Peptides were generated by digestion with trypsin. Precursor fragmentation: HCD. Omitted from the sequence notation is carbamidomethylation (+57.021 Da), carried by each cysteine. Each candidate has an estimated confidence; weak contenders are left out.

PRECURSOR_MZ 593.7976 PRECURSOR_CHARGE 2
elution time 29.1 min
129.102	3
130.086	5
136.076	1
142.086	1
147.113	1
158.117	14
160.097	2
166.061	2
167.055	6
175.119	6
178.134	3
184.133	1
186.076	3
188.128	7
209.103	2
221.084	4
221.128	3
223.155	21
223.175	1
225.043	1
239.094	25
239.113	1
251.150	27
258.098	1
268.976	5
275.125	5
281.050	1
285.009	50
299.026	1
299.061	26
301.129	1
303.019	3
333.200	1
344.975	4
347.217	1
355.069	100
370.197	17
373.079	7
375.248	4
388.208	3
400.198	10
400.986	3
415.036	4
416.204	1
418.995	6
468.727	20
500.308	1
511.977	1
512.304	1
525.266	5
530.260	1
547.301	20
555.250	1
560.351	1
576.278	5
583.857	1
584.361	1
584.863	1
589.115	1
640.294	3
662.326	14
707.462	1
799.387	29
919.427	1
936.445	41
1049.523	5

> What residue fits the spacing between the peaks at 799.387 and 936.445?
A residue mass of 137.059, that of histidine (H), matches the observed gap of 137.058.

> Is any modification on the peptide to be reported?
No, none to report.

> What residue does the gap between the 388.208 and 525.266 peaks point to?
The interval measures 137.058 and matches histidine (H), residue mass 137.059.

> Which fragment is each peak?
175.12 (y1+); 547.30 (y5+); 662.33 (y6+); 799.39 (y7+); 400.20 (y7++); 936.45 (y8+); 468.73 (y8++); 1049.52 (y9+); 251.15 (b2+); 388.21 (b3+); 525.27 (b4+); 640.29 (b5+); 370.20 (b3-H2O+); 223.16 (a2+); 275.13 (internal HH)

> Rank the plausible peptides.
HLHHDAGIMR - 99%